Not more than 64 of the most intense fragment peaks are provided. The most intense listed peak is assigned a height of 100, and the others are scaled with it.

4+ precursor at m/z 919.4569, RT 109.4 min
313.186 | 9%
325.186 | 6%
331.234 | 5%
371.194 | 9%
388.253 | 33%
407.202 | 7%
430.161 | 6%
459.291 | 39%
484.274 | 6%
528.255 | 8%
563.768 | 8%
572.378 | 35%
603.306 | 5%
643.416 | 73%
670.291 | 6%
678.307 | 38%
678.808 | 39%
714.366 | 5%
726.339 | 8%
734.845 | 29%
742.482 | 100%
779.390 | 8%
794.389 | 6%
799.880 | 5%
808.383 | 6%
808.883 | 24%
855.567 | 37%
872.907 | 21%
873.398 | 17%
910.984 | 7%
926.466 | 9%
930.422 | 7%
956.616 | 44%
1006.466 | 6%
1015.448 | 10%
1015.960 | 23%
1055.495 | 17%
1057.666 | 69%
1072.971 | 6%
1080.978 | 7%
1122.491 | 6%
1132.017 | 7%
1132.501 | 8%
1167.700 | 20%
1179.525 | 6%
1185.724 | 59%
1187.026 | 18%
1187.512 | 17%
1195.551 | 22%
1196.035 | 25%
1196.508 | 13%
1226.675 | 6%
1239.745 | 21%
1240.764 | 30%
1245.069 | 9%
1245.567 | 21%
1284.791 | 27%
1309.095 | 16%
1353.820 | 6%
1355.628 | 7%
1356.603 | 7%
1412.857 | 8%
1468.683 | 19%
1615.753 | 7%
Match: GMKPHDIFEANDLFEN(deam)GNMTQVQTTLVALAGLAK
Confidence in the match: 90%
Other candidates: GMKPHDIFEANDLFENGN(deam)MTQVQTTLVALAGLAK [5%]
Positional isomers that this scan does not fully resolve.
Molecular formula: C161H256N42O52S2 | Explained intensity: 78% | From protein: Calponin-3 (CNN3, Q15417) | Position in protein: 97-130 | Residues whose order the peaks leave open: G1-I7, N11-D12, G17-N18, M19-T20, L32-K34
Interpreted peaks (best match):
742.482,y8
643.416,y7
1057.666,y11
1185.724,y12
956.616,y10
459.291,y5
678.808,b12^2 M+1
678.307,b12^2
855.567,y9
572.378,y6
388.253,y4
734.845,b13^2
1284.791,y13
1196.035,b21^2
1015.960,b18^2
1245.567,b22^2
872.907,b15^2
1167.700,y12-H2O
1468.683,b13
1187.026,b21-H2O^2
1055.495,b9
873.398,b23^3
1187.512,b21-NH3^2
926.466,b8
313.186,int(ALAG)
563.768,b10^2
1412.857,y14
779.390,b7
528.255,b9^2
726.339,b13-NH3^2
930.422,b16^2
1355.628,b12
1615.753,b14
808.383,b14^2
1072.971,b19-NH3^2
430.161,int(EAND)
799.880,b14-NH3^2
331.234,y3

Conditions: The sample was prepared from Homo sapiens. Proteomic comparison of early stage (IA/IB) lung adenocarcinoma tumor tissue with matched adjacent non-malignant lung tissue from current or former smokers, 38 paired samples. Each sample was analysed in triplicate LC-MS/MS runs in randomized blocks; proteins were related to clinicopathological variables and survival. Conditions of this sample: material: lung tissue; clinical group: lung adenocarcinoma tumor; method: nanoLC-MS/MS, Q Exactive Plus, data-dependent, label-free. MS/MS fragmentation: HCD.